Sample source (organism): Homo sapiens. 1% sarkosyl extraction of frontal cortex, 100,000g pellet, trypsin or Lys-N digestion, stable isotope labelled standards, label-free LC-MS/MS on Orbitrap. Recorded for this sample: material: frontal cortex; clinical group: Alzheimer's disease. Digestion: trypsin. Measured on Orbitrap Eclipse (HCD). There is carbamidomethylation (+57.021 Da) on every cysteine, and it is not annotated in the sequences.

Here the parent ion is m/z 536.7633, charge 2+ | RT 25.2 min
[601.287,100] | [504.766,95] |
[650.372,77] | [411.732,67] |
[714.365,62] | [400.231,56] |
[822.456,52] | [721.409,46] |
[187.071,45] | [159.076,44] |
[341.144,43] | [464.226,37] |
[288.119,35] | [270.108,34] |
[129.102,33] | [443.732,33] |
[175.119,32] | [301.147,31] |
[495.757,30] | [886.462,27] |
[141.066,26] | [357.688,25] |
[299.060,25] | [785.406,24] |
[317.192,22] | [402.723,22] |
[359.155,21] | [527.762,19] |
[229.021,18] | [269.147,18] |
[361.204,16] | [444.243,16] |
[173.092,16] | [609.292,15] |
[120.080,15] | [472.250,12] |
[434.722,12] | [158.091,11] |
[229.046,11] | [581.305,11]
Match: GETALHM(+15.99)AAR
Probability correct: 0.99
Close rivals: -
Modified residues: oxidation on M7; Molecular formula: C43H73N15O15S; Calculated monoisotopic mass: 1071.5131 Da; Precursor mass error: -1.0 ppm; Intensity explained: 83%; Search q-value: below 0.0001; Residues whose order the peaks leave open: G1-E2
Peak labels: [(158.091, "y1-NH3"), (159.076, "a2"), (173.092, "int(TA)"), (175.119, "y1"), (187.071, "b2"), (269.147, "y5-CH4SO^2"), (270.108, "b3-H2O"), (288.119, "b3"), (301.147, "y5^2"), (317.192, "y3"), (341.144, "b4-H2O"), (357.688, "y6^2"), (359.155, "b4"), (400.231, "y4-CH4SO"), (411.732, "y8-CH4SO^2"), (434.722, "y8-H2O^2"), (443.732, "y8^2"), (464.226, "y4"), (504.766, "prec-CH4SO^2"), (527.762, "prec-H2O^2"), (581.305, "a6"), (601.287, "y5"), (609.292, "b6"), (650.372, "y6-CH4SO"), (714.365, "y6"), (721.409, "y7-CH4SO"), (785.406, "y7"), (822.456, "y8-CH4SO"), (886.462, "y8")]